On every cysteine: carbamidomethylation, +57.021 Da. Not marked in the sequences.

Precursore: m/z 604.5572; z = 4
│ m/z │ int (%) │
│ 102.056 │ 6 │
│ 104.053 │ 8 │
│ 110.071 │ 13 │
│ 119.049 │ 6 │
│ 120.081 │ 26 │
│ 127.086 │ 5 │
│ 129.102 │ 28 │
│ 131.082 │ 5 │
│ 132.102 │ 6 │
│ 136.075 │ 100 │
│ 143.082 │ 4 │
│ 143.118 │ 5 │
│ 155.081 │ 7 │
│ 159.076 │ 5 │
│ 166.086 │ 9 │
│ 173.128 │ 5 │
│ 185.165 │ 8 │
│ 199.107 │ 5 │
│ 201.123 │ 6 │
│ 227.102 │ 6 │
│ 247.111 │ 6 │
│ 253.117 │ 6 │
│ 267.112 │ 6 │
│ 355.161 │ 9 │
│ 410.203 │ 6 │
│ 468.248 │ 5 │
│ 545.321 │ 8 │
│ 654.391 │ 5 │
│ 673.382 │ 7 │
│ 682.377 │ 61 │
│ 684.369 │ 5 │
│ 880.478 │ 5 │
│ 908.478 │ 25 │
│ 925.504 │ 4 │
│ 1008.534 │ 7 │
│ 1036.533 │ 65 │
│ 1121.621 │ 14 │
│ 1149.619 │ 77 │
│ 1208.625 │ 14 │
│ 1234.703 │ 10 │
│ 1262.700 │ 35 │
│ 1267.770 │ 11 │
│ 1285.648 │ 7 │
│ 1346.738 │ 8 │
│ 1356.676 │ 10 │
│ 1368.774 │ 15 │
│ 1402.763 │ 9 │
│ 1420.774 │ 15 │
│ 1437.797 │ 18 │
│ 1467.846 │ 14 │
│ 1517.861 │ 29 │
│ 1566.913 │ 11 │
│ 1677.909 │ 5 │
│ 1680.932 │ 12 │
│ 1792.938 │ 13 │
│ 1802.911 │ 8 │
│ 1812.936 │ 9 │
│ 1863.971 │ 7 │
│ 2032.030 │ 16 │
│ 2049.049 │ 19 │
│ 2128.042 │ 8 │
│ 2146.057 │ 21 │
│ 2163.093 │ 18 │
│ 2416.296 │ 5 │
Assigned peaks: {"253.117": "y_2", "545.321": "b_4", "682.377": "b_5", "908.478": "b_7", "1036.533": "b_8", "1149.619": "b_9", "1262.700": "b_10", "1420.774": "b_12", "1677.909": "b_14", "1792.938": "b_15", "1863.971": "b_16", "2049.049": "b_18", "2163.093": "b_19", "1402.763": "b_12-H2O", "2032.030": "b_18-NH3", "2146.057": "b_19-NH3", "880.478": "a_7", "1008.534": "a_8", "1121.621": "a_9", "1234.703": "a_10", "131.082": "TG-CO internal", "143.082": "AA internal", "159.076": "TG internal", "199.107": "PE-CO internal", "227.102": "PE internal", "355.161": "PEQ internal", "468.248": "PEQL internal", "102.056": "immonium E", "110.071": "immonium H", "120.081": "immonium F", "136.075": "immonium Y"}
Leading candidate: RQLFHPEQLITGKEDAANNYA
Confidence: confident, 99%
PTMs: none | Elemental formula: C106H163N31O34 | Precursor mass error: +0.8 ppm | Explained intensity: 67% | Bonds covered: 12 of 20 | Order not shown by the fragments: R1-F4, P6-E7, T11-G12, K13-E14, A17-N18, Y20-A21

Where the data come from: The sample originates from Mus musculus. No protease digestion was performed before the peptides were measured. Spectra from Q Exactive.